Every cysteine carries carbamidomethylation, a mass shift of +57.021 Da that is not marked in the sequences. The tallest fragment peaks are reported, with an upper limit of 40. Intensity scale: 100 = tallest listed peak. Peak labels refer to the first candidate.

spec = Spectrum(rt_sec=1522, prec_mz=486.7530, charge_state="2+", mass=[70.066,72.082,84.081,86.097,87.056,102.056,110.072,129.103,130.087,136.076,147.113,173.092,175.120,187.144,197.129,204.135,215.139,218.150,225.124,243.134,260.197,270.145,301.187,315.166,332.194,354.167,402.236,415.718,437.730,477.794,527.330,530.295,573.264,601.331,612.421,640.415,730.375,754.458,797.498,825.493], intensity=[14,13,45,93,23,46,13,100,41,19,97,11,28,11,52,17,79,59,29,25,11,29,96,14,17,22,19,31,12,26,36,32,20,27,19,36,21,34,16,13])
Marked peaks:
immonium P: 70.066
immonium K-NH3: 84.081
immonium L/I: 86.097
a1: 102.056
y1-H2O: 129.103
y1-NH3: 130.087
y1: 147.113
internal AT: 173.092
y2: 204.135
a2: 215.139
b2-H2O: 225.124
b2: 243.134
internal ATP: 270.145
y3: 301.187
b3-H2O: 354.167
y4: 402.236
y6: 530.295
y7: 601.331
y8: 730.375
Sequences that fit:
#1 ELEAGATPGK	confident
Mods: none; Elemental formula: C41H69N11O16; Error: -1.0 ppm; Share of listed intensity explained: 63%; Taxon: Ectocarpus siliculosus; Neutral mass: 971.491 Da; Stretches of unproven order: E1-L2, G5-A6
Likely interfering peptide: RVAVTINAK, charge 2, m/z 486.30; its peaks: y2 218.150, y3 332.194, b5 527.330, b6 640.415, b7 754.458, b8 825.493

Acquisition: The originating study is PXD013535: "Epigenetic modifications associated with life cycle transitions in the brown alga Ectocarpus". Biological source: Ectocarpus siliculosus. Experimental condition: strain: Ec32; material: histones from isolated nuclei; extract: acid-extracted histones, SDS-PAGE gel band, protease digest. Proteins were subjected to digestion with trypsin. Acquisition: HCD on Q Exactive HF-X.